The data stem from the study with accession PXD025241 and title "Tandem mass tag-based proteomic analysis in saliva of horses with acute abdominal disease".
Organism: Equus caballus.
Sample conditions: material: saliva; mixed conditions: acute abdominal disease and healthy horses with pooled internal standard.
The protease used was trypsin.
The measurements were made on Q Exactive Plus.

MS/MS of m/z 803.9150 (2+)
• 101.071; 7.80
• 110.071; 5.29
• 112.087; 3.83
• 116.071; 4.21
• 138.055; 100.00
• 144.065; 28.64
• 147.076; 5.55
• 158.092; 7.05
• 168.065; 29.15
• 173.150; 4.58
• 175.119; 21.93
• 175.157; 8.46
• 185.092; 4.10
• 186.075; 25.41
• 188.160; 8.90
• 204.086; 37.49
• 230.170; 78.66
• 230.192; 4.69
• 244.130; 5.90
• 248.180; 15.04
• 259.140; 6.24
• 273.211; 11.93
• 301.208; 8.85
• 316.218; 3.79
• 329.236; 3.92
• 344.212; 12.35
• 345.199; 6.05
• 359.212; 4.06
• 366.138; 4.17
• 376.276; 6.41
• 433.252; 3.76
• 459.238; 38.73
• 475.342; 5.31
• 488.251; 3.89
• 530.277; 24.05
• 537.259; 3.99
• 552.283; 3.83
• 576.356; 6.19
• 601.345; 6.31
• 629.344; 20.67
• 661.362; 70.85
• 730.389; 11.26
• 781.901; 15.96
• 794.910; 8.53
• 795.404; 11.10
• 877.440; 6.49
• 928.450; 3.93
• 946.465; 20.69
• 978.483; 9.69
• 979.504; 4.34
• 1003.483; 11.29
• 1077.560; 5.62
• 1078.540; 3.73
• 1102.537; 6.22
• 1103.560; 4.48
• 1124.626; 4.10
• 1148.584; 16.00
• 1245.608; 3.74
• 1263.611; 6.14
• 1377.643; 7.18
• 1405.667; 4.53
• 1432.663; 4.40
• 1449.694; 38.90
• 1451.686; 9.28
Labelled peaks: whole tag at 230.170; y6 at 661.362; b2 at 459.238; b3 at 530.277; y1 at 175.119; b7 at 946.465; b4 at 629.344; y11 at 1148.584; b1 at 344.212; b8 at 1003.483; b5 at 730.389; p-NH3 2+ at 795.404; y9 at 978.483; p-H2O 2+ at 794.910; imm Q at 101.071; y1-NH3 at 158.092; y8 at 877.440; a4 at 601.345; y2-NH3 at 259.140; y12 at 1263.611; y10 at 1077.560; b7-H2O at 928.450; y4-NH3 at 488.251; imm R-NH3 at 112.087; a1 at 316.218; y12-H2O at 1245.608
Candidate: [TMT6plex]-NDAVTTDGVQTTR - 0.99
PTMs: a TMT 6/10/11-plex tag on the N-terminus | Formula: C62[13C]4H112N19[15N]O26 | Explained intensity: 48% | Bonds covered: 8 of 12 | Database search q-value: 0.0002 | Measured neutral mass: 1605.815 Da | Peptide ends: one end was not made by the enzyme